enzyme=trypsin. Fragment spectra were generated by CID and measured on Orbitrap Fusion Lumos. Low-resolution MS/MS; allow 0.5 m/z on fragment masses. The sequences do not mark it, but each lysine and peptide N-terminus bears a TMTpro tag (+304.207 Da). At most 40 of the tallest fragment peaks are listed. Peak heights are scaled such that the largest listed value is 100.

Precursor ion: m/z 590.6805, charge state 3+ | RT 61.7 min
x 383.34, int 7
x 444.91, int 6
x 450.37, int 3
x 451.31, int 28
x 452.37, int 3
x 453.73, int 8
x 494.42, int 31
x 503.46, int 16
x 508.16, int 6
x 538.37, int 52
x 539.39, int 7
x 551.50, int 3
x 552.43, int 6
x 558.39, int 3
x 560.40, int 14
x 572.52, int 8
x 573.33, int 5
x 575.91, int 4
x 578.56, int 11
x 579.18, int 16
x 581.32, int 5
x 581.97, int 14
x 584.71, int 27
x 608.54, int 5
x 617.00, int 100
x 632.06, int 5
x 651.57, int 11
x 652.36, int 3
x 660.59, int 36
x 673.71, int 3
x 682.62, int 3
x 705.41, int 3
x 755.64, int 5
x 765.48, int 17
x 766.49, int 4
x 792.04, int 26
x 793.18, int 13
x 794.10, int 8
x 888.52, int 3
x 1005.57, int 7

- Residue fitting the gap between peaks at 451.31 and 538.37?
  The residue mass of serine (S) is 87.03, which matches the gap of 87.06.

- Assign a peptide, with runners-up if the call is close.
  LSEANSVNLSK
Certainty: 0.99

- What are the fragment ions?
  451.31: y1, 538.37: y2, 765.48: y4, 383.34: y4++, 705.41: b4, 453.73: b6++, 1005.57: b7, 503.46: b7++, 617.00: b9++, 660.59: b10++, 888.52: b6-H2O, 494.42: b7-H2O++, 651.57: y3 or b10-H2O++, 584.71: precursor-H2O+++, 452.37: y1 M+1, 539.39: y2 M+1, 766.49: y4 M+1

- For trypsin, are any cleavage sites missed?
  Missed sites: 0.

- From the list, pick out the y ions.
  y1, y2 and y4.

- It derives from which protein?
  Something that sticks like glue, isoform A (snama, Q9XZ21), residues 923 to 933.

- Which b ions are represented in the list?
  b4, b6, b7, b9 and b10.